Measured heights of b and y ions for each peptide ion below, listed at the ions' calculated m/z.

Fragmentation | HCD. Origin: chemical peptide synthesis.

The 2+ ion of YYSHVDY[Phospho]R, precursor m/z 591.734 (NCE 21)
175.119 2 y1
327.134 16 b2
385.155 17 y5 2+
414.166 8 b3
418.149 100 y2
428.671 89 y6 2+
510.203 21 y7 2+
533.176 18 y3
551.225 10 b4
632.244 20 y4
650.293 13 b5
765.320 91 b6
769.303 12 y5
856.335 41 y6

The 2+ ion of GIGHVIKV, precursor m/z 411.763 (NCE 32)
118.086 34 y1
171.113 22 b2
228.134 5 b3
246.181 53 y2
298.200 20 y5 2+
326.711 37 y6 2+
353.224 2 b7 2+
359.265 21 y3
365.193 44 b4
383.253 5 y7 2+
458.334 19 y4
464.262 100 b5
577.346 46 b6
595.393 7 y5
652.414 34 y6
705.441 3 b7

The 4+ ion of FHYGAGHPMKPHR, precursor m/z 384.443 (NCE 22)
175.119 7 y1
205.119 6 y3 2+
255.811 12 y6 3+
285.135 38 b2
301.497 3 y7 3+
312.178 3 y2
334.687 2 y5 2+
363.191 8 y10 3+
376.180 5 b10 3+
383.213 100 y6 2+
385.672 23 b7 2+
409.231 22 y3
417.545 46 y11 3+
448.198 5 b3
451.743 1 y7 2+
454.217 2 b12 3+
463.232 22 y12 3+
480.253 5 y8 2+
515.772 11 y9 2+
537.326 10 y4
544.283 47 y10 2+
563.766 2 b10 2+
625.814 3 y11 2+
633.278 15 b6
668.366 5 y5
765.419 6 y6
770.337 2 b7

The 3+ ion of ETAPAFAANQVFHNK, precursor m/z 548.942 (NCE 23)
231.098 4 b2
261.156 4 y2
398.215 2 y3
443.730 1 y7 2+
479.249 5 y8 2+
514.767 13 y9 2+
545.283 7 y4
588.301 29 y10 2+
623.820 22 y11 2+
644.352 2 y5
672.346 100 y12 2+
707.865 29 y13 2+
758.389 2 y14 2+
886.453 2 y7
957.490 2 y8
1028.527 2 y9

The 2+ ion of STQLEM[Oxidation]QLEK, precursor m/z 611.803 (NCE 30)
147.113 26 y1
189.087 31 b2
276.155 21 y2
317.146 25 b3
389.239 16 y3
397.192 4 y6 2+
430.230 11 b4
453.734 1 y7 2+
517.298 15 y4
517.763 11 y8 2+
559.272 4 b5
568.287 6 y9 2+
664.333 37 y5
706.308 1 b6
793.376 81 y6
834.366 1 b7
906.460 100 y7
947.450 2 b8
1034.519 34 y8

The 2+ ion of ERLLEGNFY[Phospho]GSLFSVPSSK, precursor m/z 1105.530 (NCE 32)
147.113 1 y1
234.145 9 y2
286.151 2 b2
321.177 5 y3
399.235 1 b3
418.230 100 y4
512.319 4 b4
517.298 8 y5
604.330 7 y6
630.276 1 b10 2+
641.362 8 b5
673.792 4 b11 2+
698.383 1 b6
751.398 4 y7
812.426 2 b7
847.385 2 b14 2+
864.483 1 y8
959.495 3 b8
1008.536 2 y10
1041.009 2 y18 2+
1202.524 1 b9
1346.578 3 b11
1398.634 1 y12
1459.662 3 b12
1606.730 2 b13
1792.831 2 b15

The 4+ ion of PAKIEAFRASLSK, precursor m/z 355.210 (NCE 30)
147.113 49 y1
149.100 2 b3 2+
169.097 22 b2
205.642 1 b4 2+
234.145 51 y2
297.192 23 b3
305.180 5 b8 3+
305.682 3 b6 2+
328.859 4 b9 3+
331.203 3 y6 2+
347.229 7 y3
357.870 25 b10 3+
404.737 26 y7 2+
410.276 14 b4
417.247 17 y11 3+
424.575 4 b12 3+
434.261 9 y4
440.256 69 y8 2+
440.926 23 y12 3+
457.266 3 b8 2+
492.785 8 b9 2+
504.777 64 y9 2+
536.301 56 b10 2+
539.319 5 b5
561.319 100 y10 2+
592.843 9 b11 2+
610.356 2 b6
625.367 8 y11 2+
661.399 4 y6
808.468 6 y7
879.505 17 y8
1008.547 12 y9
1071.595 3 b10
1121.631 1 y10

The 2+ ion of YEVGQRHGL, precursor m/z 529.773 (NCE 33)
132.102 1 y1
189.123 5 y2
293.113 75 b2
326.182 7 y3
334.185 8 y6 2+
383.720 39 y7 2+
392.182 3 b3
435.714 5 b7 2+
448.241 16 y8 2+
464.225 7 b8 2+
482.283 8 y4
610.342 9 y5
667.363 89 y6
733.363 7 b6
766.432 100 y7
870.422 4 b7
895.474 24 y8

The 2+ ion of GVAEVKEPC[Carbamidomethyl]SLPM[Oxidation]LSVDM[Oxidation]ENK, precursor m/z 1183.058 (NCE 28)
261.156 11 y2
357.177 28 b4
456.245 28 b5
537.234 22 y4
584.340 6 b6
652.261 11 y5
713.383 100 b7
838.361 11 y7
955.439 17 y16 2+
1004.973 17 y17 2+
1170.582 33 b11
1195.533 39 y10
1652.733 22 y14

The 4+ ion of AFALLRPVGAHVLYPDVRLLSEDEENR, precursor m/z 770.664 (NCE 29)
175.119 2 y1
219.113 7 b2
289.162 7 y2
290.150 6 b3
403.234 1 b4
418.204 2 y3
547.247 8 y4
567.333 49 b11 2+
616.867 25 b12 2+
662.274 2 y5
672.419 2 b6
673.409 21 b13 2+
680.347 100 y11 2+
695.352 4 y17 3+
737.860 1 y12 2+
754.940 10 b14 2+
786.387 21 y13 2+
860.980 16 b16 2+
867.918 21 y14 2+
878.349 2 y7
888.150 1 b24 3+
893.140 4 y23 3+
924.460 44 y15 2+
930.835 5 y24 3+
931.164 7 b25 3+
954.514 15 y25 3+
973.995 18 y16 2+
991.433 1 y8
996.599 23 b10
1042.524 1 y17 2+
1104.517 2 y9
1133.658 3 b11

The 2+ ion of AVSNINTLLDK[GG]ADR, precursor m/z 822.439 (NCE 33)
171.113 23 b2
175.119 18 y1
258.145 6 b3
290.146 5 y2
361.183 9 y3
372.188 15 b4
485.272 12 b5
603.321 32 y4
636.849 3 y10 2+
700.362 4 b7
718.348 31 y5
813.446 5 b8
831.432 51 y6
944.516 31 y7
1045.564 40 y8
1159.607 100 y9
1272.691 18 y10
1386.734 7 y11

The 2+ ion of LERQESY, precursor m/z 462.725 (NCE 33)
182.081 100 y1
243.134 14 b2
269.113 25 y2
372.188 11 b6 2+
399.235 16 b3
527.294 13 b4
656.336 63 b5
682.315 33 y5
743.368 45 b6
811.358 54 y6

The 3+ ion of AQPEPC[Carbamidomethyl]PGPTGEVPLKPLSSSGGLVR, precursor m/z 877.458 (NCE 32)
175.119 6 y1
200.103 29 b2
297.156 2 b3
426.198 3 b4
486.777 7 y10 2+
501.314 2 y5
550.825 5 y11 2+
588.346 2 y6
655.893 8 y13 2+
675.378 4 y7
705.427 5 y14 2+
762.410 8 y8
798.459 2 y16 2+
848.983 1 y17 2+
875.495 4 y9
897.510 8 y18 2+
926.020 8 y19 2+
972.547 64 y10
974.547 100 y20 2+
1054.562 7 y21 2+
1100.642 6 y11
1103.089 41 y22 2+
1167.610 1 y23 2+
1213.726 2 y12
1216.136 15 y24 2+
1310.779 36 y13
1409.848 6 y14
1595.911 3 y16
1794.012 2 y18
1851.033 1 y19
1948.086 3 y20

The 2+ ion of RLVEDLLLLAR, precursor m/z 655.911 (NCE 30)
175.119 100 y1
246.156 10 y2
420.253 12 b7 2+
476.795 12 b8 2+
498.303 16 b4
613.330 96 b5
698.492 88 y6
726.414 15 b6
813.519 15 y7
839.499 38 b7
942.562 12 y8
952.583 44 b8
1041.630 14 y9
1065.667 28 b9
1136.704 35 b10
1154.714 36 y10